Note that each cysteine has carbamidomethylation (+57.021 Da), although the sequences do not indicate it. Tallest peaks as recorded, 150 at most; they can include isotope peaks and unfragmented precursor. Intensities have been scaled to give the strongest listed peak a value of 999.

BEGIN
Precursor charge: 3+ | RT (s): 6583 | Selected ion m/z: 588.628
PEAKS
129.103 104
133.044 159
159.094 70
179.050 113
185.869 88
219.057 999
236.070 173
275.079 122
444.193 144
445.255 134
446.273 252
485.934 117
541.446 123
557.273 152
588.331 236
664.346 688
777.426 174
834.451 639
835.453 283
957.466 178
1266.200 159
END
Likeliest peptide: QEWICNVGISMGLTR
Certainty: very likely
Not ruled out: none in contention
Mods: only the fixed ones; Elemental formula: C75H122N22O23S2; Monoisotopic mass: 1762.8495 Da; Bond coverage: 6 of 14; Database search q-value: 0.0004; Source protein: Guanine nucleotide-binding protein-like 3 (Gnl3, Q8CI11); Protein positions: 271-285; Protein's organism: Mus musculus; Observed mass: 1762.862 Da; Residues the ladder does not order: Q1-W3, C5-V7, S10-M11, G12-R15
Identified fragments:
mz,ion
446.273,y4+
664.346,y6+
777.426,y7+
834.451,y8+
444.193,b3+
557.273,b4+
275.079,internal CN
133.044,immonium C(cam)
159.094,immonium W
835.453,y8+ iso1

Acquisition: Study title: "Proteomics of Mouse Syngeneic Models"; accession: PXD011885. Material from Mus musculus was analysed. Sample conditions: strain: F9; tumor type: teratocarcinoma; extract: membrane-enriched fraction. The proteins were cleaved with trypsin. Instrument used: Q Exactive. Fragmentation used: HCD.